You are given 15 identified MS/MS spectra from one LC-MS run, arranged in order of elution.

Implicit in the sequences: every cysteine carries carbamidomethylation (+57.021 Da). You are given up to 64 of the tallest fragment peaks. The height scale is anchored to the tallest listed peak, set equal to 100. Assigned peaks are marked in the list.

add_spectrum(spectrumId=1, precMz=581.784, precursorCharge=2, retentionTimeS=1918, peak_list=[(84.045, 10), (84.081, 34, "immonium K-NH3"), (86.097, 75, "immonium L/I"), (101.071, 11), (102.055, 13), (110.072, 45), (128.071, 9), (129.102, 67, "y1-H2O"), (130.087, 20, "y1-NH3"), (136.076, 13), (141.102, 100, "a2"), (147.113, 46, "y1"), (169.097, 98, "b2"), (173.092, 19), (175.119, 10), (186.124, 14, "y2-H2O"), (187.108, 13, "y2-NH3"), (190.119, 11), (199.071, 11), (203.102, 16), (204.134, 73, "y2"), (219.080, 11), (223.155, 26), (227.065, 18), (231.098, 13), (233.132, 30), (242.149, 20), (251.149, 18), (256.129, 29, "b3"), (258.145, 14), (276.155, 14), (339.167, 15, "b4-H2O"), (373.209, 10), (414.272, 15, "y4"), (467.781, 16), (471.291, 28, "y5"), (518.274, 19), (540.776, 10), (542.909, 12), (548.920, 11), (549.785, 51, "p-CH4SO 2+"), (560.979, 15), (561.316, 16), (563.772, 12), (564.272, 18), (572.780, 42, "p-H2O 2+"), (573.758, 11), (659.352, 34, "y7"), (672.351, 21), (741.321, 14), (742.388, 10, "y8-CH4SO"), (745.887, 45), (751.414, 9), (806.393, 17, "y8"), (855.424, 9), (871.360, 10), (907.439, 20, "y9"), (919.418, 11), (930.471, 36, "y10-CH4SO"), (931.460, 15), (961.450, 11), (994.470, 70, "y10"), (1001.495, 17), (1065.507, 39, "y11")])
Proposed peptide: PASTM[Oxidation]GMGPLGK [fairly confident, 90%] / PASTMGM[Oxidation]GPLGK [doubtful, 5%]
Localization is not certain.
Formula: C48H83N13O16S2
Calculated mass: 1161.5522 Da
From protein: Treacle protein (TCOF1, Q13428)
Protein positions: 508-519

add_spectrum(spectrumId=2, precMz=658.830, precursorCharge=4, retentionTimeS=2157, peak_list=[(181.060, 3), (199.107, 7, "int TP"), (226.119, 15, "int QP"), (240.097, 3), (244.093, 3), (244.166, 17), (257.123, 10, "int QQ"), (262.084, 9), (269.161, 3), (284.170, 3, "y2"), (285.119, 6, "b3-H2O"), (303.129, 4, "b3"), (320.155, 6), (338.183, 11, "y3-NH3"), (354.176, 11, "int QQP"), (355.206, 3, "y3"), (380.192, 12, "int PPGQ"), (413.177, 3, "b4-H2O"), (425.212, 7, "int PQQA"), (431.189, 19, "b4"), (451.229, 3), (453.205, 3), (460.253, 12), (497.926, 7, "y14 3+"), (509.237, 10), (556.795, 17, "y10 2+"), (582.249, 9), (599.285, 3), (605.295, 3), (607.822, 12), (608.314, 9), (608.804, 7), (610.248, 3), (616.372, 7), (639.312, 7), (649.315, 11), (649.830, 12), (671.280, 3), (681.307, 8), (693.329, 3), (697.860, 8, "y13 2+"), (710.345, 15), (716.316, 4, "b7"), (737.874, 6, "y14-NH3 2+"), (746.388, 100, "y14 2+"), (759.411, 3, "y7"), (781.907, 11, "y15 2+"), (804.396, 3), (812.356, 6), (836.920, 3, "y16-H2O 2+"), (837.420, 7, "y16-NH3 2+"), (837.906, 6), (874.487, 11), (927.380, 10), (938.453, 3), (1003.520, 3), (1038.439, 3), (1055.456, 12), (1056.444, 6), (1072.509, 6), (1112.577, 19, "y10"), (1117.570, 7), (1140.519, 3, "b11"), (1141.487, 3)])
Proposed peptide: SSQQPSTPQQAPPGQPQQGTFVAHK picked at isotope +1 [fairly confident, 90%]
Formula: C113H175N35O38
Calculated mass: 2630.2837 Da
From protein: Zinc finger CCCH domain-containing protein 18 (ZC3H18, Q86VM9)
Protein positions: 790-814

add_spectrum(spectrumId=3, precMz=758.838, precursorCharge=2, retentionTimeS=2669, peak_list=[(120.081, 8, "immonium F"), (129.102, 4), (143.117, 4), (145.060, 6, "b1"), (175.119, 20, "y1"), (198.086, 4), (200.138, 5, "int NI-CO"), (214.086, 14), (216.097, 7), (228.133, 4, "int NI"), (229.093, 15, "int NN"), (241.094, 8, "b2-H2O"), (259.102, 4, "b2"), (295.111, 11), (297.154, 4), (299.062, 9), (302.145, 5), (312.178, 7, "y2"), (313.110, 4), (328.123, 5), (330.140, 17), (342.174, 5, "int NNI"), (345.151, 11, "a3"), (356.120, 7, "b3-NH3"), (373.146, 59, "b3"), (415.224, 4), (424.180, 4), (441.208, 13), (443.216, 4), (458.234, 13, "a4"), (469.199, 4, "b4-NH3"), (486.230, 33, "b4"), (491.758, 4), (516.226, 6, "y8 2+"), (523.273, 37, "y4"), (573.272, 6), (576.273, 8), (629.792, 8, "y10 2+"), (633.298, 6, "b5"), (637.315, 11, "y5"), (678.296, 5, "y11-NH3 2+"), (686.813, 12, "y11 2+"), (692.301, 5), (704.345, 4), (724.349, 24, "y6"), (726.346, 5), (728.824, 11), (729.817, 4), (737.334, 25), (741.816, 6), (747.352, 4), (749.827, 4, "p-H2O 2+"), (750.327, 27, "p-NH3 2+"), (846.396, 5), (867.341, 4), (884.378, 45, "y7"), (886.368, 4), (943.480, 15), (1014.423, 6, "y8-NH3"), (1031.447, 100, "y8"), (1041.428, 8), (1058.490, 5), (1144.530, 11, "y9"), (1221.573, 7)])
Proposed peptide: [Carbamyl]-TNNIFCSNPNHR [confident, 99%]
Formula: C61H93N23O21S
Calculated mass: 1515.6637 Da
From protein: Protein PML (PML, P29590)
Protein positions: 184-195

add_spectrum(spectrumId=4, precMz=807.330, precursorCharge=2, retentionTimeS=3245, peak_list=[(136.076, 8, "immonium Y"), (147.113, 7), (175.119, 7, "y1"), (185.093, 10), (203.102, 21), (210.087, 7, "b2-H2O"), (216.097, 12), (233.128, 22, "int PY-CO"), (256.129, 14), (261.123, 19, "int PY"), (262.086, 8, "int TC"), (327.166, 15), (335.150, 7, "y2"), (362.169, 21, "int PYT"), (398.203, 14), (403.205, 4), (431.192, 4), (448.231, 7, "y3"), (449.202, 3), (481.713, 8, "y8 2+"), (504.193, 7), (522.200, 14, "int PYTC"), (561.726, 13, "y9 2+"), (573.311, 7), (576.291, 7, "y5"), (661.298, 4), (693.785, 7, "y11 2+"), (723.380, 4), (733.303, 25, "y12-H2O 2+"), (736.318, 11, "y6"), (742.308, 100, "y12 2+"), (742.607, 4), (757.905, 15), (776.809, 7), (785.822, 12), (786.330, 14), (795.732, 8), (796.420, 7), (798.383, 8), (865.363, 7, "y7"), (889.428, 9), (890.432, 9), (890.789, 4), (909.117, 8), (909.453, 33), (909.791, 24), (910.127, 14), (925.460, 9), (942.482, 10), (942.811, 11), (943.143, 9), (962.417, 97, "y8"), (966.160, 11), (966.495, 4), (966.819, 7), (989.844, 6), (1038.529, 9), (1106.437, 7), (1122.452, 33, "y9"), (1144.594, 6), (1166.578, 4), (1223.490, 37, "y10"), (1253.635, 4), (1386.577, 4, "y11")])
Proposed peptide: [Carbamyl]-SPYTCPECGAICR [confident, 99%]
Formula: C64H100N20O23S3
Calculated mass: 1612.6432 Da
From protein: Zinc finger protein 532 (ZNF532, Q9HCE3)
Protein positions: 809-821

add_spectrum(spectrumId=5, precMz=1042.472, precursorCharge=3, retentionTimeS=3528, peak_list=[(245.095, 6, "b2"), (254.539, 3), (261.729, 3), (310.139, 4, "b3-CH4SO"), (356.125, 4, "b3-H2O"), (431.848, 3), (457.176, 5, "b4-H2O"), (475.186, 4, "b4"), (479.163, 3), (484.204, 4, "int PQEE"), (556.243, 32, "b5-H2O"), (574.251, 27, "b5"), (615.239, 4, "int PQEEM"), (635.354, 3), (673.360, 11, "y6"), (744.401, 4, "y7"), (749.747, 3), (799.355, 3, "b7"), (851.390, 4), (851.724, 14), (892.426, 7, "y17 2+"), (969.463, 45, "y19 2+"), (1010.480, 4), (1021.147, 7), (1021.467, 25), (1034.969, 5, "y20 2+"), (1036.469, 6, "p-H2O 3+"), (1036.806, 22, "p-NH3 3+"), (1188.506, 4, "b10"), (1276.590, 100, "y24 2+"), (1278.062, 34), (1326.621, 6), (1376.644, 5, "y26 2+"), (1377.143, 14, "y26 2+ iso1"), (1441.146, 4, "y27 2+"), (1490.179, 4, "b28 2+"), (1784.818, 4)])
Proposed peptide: M[Oxidation]PETVPQEEMPGPPLNSESGEEAPTGRDK [fairly confident, 90%]
Formula: C129H205N35O51S2
Calculated mass: 3124.3965 Da
From protein: DNA-directed RNA polymerase I subunit RPA34 (POLR1G, O15446)
Protein positions: 472-500

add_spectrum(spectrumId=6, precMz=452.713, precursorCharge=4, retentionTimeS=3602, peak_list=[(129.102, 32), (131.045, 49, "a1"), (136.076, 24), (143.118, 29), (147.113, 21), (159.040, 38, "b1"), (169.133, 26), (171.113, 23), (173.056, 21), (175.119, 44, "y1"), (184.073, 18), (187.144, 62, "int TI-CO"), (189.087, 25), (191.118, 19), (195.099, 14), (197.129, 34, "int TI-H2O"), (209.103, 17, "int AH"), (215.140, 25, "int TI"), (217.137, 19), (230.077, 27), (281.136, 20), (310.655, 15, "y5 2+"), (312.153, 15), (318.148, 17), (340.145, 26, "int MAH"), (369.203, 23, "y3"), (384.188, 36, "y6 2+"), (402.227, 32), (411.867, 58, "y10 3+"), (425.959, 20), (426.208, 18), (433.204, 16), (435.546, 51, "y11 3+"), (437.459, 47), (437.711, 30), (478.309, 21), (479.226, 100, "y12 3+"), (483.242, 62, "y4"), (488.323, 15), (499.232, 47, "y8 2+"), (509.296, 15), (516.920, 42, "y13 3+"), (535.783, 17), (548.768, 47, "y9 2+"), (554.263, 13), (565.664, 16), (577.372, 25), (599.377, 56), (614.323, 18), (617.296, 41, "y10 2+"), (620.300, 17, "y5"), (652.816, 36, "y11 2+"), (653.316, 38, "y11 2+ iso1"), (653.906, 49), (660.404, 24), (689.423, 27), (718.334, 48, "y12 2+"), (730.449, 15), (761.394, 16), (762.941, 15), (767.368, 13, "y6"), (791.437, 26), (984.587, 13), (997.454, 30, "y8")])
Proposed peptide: [Carbamyl]-DTIMAHVTEFHNGHR [confident, 99%]
Formula: C76H114N26O24S
Calculated mass: 1806.8220 Da
From protein: E3 SUMO-protein ligase ZNF451 (ZNF451, Q9Y4E5)
Protein positions: 544-558

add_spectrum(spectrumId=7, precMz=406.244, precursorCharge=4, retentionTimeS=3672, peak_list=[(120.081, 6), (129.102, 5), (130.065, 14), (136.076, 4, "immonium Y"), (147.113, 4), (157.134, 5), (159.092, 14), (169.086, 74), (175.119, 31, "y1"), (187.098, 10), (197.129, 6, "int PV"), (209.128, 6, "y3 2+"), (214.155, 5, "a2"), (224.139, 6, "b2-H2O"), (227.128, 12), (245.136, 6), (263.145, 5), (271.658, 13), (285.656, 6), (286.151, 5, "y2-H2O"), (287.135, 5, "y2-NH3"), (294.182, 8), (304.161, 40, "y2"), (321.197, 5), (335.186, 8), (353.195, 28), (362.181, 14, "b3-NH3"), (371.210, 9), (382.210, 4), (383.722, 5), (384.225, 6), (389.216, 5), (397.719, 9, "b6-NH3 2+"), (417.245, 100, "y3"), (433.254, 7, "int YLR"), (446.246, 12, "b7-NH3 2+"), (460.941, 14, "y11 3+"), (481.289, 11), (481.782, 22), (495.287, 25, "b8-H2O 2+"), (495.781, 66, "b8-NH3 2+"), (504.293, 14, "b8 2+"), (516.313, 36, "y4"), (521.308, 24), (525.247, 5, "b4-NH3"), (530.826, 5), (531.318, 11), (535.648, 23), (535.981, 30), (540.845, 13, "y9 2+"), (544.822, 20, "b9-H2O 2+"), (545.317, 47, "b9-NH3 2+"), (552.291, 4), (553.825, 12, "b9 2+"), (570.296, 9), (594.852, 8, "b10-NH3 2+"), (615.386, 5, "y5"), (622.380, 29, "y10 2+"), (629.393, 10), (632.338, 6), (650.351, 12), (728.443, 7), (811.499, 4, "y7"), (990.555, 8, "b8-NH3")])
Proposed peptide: QLHYLRPVVVLER [confident, 99%]
Formula: C75H124N22O18
Calculated mass: 1620.9464 Da
From protein: Zinc finger protein Rlf (RLF, Q13129)
Protein positions: 1878-1890

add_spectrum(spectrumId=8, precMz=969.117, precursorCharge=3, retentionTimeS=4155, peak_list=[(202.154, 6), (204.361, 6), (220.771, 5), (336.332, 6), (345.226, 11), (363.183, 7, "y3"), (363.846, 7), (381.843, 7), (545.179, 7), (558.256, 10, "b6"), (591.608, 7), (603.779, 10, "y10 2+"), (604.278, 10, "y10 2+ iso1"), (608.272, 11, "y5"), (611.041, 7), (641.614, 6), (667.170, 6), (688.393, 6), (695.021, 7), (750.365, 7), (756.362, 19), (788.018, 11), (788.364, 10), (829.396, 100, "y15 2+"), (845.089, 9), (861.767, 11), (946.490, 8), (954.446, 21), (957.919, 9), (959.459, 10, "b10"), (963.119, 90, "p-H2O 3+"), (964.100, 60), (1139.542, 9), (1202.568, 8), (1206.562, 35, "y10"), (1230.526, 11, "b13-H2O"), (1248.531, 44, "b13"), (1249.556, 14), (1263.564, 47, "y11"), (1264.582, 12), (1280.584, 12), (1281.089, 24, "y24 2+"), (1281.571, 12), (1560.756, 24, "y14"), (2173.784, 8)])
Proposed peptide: ASGENVASKDDSSPPSLGPDCLIMNSEK [fairly confident, 90%]
Formula: C118H193N33O48S2
Calculated mass: 2904.3117 Da
From protein: PR domain zinc finger protein 2 (PRDM2, Q13029)
Protein positions: 435-462

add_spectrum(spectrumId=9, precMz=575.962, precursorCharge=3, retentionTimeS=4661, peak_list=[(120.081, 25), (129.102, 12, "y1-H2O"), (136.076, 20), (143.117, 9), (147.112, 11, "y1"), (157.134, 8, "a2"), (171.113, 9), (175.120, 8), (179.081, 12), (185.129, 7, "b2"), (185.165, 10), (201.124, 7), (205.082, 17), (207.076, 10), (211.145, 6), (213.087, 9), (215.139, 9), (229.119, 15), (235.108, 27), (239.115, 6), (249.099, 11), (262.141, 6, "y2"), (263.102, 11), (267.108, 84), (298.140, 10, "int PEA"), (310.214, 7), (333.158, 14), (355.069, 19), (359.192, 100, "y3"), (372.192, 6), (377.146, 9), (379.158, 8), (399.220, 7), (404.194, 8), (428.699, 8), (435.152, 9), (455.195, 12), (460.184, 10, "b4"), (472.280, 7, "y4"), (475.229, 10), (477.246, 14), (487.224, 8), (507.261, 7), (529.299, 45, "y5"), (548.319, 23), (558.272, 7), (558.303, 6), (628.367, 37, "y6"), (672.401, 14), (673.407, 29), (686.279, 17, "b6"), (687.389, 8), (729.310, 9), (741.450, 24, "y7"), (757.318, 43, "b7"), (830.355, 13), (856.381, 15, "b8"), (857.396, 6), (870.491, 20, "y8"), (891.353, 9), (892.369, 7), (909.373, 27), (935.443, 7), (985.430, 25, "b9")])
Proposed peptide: IACDPEAVEIVGIPDK [confident, 99%]
Formula: C75H124N18O26S
Calculated mass: 1724.8655 Da
From protein: General transcription factor II-I repeat domain-containing protein 1 (GTF2IRD1, Q9UHL9)
Protein positions: 380-395

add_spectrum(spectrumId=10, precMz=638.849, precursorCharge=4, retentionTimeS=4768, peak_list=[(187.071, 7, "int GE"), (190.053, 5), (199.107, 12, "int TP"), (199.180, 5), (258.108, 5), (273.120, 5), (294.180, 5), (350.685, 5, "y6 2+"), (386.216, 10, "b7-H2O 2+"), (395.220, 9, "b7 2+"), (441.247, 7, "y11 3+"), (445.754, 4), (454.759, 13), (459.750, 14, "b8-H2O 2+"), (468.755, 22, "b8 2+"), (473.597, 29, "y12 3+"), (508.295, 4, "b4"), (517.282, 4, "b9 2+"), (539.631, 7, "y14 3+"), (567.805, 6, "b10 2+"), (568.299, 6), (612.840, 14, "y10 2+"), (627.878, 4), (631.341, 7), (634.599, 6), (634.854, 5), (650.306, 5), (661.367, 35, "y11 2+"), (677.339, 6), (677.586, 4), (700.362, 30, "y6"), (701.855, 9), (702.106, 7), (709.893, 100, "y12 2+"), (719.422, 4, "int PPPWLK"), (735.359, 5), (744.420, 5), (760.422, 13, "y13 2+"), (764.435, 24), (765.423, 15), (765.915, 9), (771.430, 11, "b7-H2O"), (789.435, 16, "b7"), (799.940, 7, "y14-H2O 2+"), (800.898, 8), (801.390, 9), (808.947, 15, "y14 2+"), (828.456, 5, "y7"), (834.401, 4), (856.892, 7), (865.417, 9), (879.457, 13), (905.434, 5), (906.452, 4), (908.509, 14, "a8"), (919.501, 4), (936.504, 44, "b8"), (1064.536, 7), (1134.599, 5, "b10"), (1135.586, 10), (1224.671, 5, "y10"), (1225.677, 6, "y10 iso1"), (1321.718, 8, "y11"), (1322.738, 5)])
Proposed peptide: LHRTPPSFPTPPPWLKPGELER [fairly confident, 90%]
Formula: C120H182N32O30
Calculated mass: 2551.3700 Da
From protein: Autism susceptibility gene 2 protein (AUTS2, Q8WXX7)
Protein positions: 796-817

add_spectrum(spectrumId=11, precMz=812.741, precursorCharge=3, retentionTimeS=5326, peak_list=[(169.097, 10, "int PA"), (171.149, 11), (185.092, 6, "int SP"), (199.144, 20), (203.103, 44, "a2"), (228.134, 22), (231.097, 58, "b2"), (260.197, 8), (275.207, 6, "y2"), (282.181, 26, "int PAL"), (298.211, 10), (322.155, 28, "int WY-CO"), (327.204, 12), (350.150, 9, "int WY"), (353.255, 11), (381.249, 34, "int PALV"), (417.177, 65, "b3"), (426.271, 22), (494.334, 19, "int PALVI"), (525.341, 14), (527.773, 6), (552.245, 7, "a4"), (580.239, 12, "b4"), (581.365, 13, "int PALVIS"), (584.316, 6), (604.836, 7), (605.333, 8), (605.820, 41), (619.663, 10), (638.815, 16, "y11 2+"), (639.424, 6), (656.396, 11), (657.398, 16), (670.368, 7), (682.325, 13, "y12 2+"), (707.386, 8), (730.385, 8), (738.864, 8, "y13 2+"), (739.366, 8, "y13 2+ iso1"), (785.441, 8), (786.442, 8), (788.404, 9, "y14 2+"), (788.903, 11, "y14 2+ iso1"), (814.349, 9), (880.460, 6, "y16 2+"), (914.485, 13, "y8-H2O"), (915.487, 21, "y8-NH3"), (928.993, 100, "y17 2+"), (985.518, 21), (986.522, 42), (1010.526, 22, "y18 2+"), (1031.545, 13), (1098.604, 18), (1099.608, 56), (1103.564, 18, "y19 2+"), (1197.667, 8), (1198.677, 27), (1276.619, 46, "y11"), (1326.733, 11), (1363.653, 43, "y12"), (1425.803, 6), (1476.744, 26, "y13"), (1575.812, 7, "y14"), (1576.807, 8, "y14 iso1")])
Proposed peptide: TEWYPALVISPSCNDDITVKK [fairly confident, 90%]
Formula: C109H170N26O35S
Calculated mass: 2435.2043 Da
From protein: AT-rich interactive domain-containing protein 4A (ARID4A, P29374)
Protein positions: 188-208

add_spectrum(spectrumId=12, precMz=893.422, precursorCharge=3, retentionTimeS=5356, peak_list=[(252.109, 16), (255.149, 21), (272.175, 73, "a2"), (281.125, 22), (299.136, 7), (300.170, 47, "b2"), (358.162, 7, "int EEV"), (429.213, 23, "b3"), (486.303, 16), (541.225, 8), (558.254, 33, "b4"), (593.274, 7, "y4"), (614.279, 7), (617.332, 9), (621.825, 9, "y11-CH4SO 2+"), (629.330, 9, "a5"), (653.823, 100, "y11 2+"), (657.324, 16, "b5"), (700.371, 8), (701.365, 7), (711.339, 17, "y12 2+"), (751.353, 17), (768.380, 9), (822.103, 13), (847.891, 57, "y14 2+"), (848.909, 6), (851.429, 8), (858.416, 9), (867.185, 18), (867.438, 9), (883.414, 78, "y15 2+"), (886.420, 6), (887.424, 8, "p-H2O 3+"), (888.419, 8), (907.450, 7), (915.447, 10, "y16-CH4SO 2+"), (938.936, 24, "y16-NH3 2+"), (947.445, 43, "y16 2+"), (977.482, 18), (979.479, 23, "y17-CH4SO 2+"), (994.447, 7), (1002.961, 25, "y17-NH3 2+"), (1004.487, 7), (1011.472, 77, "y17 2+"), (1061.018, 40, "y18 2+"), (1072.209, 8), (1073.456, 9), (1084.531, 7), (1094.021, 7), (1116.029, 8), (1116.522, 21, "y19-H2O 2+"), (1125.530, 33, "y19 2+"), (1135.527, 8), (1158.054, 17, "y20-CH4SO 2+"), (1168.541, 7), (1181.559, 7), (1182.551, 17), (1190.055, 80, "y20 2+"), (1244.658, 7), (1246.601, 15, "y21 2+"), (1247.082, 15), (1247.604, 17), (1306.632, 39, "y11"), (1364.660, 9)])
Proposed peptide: WLEEVQQACLDPSSLTLDDM[Oxidation]RR [confident, 99%]
Formula: C112H180N32O40S2
Calculated mass: 2677.2476 Da
From protein: Lysine-specific demethylase 5B (KDM5B, Q9UGL1)
Protein positions: 919-940

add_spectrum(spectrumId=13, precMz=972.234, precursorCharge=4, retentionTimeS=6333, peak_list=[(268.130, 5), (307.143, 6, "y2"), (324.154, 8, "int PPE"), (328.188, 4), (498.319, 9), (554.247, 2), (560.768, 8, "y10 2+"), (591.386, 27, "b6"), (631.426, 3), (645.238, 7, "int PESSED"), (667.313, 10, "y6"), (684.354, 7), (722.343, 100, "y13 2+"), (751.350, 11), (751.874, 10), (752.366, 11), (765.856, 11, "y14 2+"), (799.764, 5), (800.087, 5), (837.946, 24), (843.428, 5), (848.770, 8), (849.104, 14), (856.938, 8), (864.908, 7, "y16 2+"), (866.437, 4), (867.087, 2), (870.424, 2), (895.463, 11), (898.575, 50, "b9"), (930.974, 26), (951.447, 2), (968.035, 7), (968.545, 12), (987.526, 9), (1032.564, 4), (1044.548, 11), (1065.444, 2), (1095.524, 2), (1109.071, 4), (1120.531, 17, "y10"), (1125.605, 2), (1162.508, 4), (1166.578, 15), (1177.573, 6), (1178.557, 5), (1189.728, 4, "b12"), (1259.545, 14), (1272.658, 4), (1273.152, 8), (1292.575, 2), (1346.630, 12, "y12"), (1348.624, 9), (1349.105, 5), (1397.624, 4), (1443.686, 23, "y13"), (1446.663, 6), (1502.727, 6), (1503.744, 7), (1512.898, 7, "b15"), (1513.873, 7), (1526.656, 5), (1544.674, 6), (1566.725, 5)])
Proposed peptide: APVPLLPPLPPPPPEPESSEDPTSPPEPQDLSSSVCK picked at isotope +1 [fairly confident, 90%]
Formula: C173H270N40O59S
Calculated mass: 3883.9078 Da
From protein: Methyl-CpG-binding protein 2 (MECP2, P51608)
Protein positions: 378-414

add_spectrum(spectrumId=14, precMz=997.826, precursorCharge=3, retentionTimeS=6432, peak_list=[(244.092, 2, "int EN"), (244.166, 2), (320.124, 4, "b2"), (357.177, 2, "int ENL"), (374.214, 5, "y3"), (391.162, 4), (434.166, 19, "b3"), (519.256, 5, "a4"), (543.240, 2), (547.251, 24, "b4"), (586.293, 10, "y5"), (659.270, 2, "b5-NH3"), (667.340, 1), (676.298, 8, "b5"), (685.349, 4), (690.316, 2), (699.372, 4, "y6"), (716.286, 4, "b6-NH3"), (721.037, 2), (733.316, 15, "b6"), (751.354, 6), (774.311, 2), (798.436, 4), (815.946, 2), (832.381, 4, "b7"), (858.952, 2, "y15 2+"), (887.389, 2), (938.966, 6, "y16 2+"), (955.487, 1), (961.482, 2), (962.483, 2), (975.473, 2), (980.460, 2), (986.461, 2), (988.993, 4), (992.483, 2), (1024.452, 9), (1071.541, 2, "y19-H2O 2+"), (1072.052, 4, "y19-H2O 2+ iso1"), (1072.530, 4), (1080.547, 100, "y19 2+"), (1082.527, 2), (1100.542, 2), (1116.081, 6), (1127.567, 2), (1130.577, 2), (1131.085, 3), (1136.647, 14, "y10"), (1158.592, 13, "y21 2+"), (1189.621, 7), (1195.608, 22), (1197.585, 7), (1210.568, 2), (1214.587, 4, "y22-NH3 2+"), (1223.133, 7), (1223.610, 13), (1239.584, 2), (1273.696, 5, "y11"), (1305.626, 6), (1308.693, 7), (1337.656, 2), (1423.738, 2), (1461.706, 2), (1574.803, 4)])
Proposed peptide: [Carbamyl]-FENLEGVPSVCSENIHPQVLLPDQAR [confident, 99%]
Formula: C129H203N37O43S
Calculated mass: 2990.4556 Da
From protein: Zinc finger protein 263 (ZNF263, O14978)
Protein positions: 300-325

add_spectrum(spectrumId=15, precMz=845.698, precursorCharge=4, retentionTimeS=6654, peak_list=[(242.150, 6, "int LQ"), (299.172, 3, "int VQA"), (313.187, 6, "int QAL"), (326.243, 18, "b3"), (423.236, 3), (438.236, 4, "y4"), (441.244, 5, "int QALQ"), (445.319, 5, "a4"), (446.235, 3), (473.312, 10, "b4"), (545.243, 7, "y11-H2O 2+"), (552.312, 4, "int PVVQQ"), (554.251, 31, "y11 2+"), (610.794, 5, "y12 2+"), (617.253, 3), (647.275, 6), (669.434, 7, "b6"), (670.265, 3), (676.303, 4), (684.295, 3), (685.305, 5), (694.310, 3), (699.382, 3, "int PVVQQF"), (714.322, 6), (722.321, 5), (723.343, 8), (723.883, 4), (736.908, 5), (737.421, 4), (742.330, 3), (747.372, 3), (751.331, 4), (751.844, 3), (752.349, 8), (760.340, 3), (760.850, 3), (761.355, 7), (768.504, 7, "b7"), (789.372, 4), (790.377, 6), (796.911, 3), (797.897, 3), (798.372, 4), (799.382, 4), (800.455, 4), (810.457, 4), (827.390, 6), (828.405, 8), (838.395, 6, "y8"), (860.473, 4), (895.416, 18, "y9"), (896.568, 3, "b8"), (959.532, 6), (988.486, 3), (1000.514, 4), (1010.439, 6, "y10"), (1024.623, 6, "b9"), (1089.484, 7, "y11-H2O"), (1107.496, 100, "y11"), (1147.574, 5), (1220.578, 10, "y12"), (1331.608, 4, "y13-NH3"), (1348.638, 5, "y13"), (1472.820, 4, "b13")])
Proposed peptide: VLIFPVVQQFTEAFVQALQIPDGPTSDSGFK picked at isotope +1 [fairly confident, 90%]
Formula: C158H240N36O46
Calculated mass: 3377.7547 Da
From protein: Importin-9 (IPO9, Q96P70)
Protein positions: 235-265

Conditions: Species sampled: Homo sapiens. Sample details: strain: U2OS; treatment: untreated; time: 0 h; extract: His10-SUMO-2 conjugate purification (denaturing). The proteins underwent trypsin digestion. Method used for fragmentation: HCD.